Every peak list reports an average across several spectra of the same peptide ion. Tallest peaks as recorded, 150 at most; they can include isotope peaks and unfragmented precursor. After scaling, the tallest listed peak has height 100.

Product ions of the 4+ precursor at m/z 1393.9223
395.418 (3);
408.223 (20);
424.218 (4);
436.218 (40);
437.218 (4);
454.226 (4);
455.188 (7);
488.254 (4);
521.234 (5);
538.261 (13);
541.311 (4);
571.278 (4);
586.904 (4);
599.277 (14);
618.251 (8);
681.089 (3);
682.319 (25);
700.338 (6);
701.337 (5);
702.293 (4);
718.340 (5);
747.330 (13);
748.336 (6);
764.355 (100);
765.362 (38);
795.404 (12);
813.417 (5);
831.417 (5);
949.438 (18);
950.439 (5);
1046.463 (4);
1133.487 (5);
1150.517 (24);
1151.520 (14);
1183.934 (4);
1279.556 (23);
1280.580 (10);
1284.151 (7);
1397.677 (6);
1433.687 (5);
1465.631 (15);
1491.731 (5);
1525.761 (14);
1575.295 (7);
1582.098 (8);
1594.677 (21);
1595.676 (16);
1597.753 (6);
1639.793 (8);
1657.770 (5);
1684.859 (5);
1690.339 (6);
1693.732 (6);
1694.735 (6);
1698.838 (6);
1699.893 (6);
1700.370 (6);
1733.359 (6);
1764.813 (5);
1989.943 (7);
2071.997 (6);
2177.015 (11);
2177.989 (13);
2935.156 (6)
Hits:
  EPQVYTLPPSREEMTKNQVSLTC[Carbamidomethyl]LVKGFYPSDIAVEWESNGQPENNYK	0.90
PTMs: carbamidomethylation on C23 | Theoretical neutral mass: 5571.6603 Da | Stretches of unproven order: E1-V4, Y5-T6, P8-E12, E13-M14, T15-Y29, P30-I33, S39-N40, G41-Q42, P43-E44, N46-K48
Peaks accounted for:
424.218	y3
436.218	b4-H2O
437.218	b4-H2O iso1
454.226	b4
455.188	internal-PENN
488.254	internal-PQVY
521.234	y4-NH3
538.261	y4
599.277	b5-H2O
618.251	internal-PENNY
700.338	b6-H2O
701.337	b6-H2O iso1
718.340	b6
747.330	y6-NH3
748.336	y6-NH3 iso1
764.355	y6
765.362	y6 iso1
813.417	b7-H2O
831.417	b7
949.438	y8
950.439	y8 iso1
1046.463	y9-NH3
1133.487	y10-NH3
1150.517	y10
1151.520	y10 iso1
1279.556	y11
1280.580	y11 iso1
1397.677	b12
1433.687	y25-H2O++
1465.631	y12
1594.677	y13
1595.676	y13 iso1
1639.793	b14-H2O
1657.770	b14
1690.339	b29-NH3++
1693.732	y14
1694.735	y14 iso1
1698.838	b29++
1764.813	y15
1989.943	b35++
2177.015	y19
2177.989	y19 iso1

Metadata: The technique used to fragment the peptides was HCD.